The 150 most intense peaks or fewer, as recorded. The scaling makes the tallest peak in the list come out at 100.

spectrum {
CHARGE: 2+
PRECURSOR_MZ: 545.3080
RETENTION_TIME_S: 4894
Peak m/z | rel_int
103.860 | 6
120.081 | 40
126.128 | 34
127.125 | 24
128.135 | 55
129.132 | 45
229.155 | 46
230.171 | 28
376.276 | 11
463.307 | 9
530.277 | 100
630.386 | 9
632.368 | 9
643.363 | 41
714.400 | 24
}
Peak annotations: [(229.16, "y2"), (530.28, "b3"), (643.36, "b4"), (714.40, "b5"), (120.08, "immonium F"), (230.17, "tag ion"), (126.13, "tag reporter"), (127.13, "tag reporter"), (128.14, "tag reporter"), (129.13, "tag reporter")]
Interpretation: [+229.1629]-GQDLAFPL (near certain)
PTMs: a TMT 6/10/11-plex tag on the N-terminus
Chemical formula: C48[13C]4H81N10[15N]O14
Monoisotopic mass: 1088.6069 Da
Share of listed intensity explained: 91%
Backbone bonds with an ion: 4 of 7
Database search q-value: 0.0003
Order not shown by the fragments: G1-D3, P7-L8

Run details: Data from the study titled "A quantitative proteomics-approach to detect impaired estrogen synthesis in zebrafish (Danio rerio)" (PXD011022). Organism: Danio rerio. Sample details: material: liver; time: 21 days exposure. Proteolysis was carried out with trypsin. Measured on Q Exactive.